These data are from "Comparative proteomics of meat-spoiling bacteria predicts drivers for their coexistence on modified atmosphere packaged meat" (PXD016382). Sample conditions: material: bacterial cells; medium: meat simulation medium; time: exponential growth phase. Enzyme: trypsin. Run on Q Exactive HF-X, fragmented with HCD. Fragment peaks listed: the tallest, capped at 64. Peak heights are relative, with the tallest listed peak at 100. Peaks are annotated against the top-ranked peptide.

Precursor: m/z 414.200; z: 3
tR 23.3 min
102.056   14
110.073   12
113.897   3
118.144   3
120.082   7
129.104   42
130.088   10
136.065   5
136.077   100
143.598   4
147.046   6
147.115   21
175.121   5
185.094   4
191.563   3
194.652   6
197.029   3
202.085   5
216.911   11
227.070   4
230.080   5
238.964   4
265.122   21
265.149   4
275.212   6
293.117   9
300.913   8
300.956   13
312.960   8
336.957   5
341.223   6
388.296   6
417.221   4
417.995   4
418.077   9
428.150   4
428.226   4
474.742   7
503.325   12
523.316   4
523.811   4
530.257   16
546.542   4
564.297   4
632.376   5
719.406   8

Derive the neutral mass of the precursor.
1239.578 Da, obtained as 3 × (m/z − 1.00728).

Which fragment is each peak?
imm E 102.056; y1-18 129.104; y1-17 130.088; imm Y 136.077; y1 147.115; y3(2+) 194.652; NS internal 202.085; DN internal 230.080; a2 265.122; y2 275.212; b2 293.117; y3 388.296; y8(2+) 474.742; y4 503.325; y9-18(2+) 530.257; y5 632.376; y6 719.406

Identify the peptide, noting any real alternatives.
YEDNSEDLKK
Reliability: confident, 99%